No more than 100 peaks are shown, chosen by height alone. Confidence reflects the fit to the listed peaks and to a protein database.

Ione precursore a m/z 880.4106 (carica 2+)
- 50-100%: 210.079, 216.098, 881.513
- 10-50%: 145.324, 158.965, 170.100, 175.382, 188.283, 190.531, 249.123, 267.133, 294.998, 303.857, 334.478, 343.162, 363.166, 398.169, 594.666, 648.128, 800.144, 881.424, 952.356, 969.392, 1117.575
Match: INDPDANNDPTLVNTF
Confidence in the match: uncertain
Observed mass: 1758.807 Da
Annotated peaks: 249.123 y2-H2O, 267.133 y2, 343.162 b3, 363.166 y3-H2O, 398.169 PDAN internal, 952.356 b9-NH3, 969.392 b9

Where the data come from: The sample was sourced from Nitrososphaera viennensis EN76. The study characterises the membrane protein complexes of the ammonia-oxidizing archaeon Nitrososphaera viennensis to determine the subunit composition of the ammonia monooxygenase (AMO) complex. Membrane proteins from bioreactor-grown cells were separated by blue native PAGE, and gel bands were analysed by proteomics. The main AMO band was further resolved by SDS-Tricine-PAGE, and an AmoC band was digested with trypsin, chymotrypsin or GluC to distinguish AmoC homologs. Conditions of this sample: strain: EN76; material: membrane fraction; medium: freshwater medium with ammonium chloride and pyruvate; setting: continuous bioreactor culture; extract: n-dodecyl-beta-D-maltoside solubilised membrane proteins, gel bands. Peptides were generated by digestion with trypsin. MS/MS acquired on Q Exactive HF. Where isotope peaks gave a fragment's charge, it was converted to its singly charged m/z.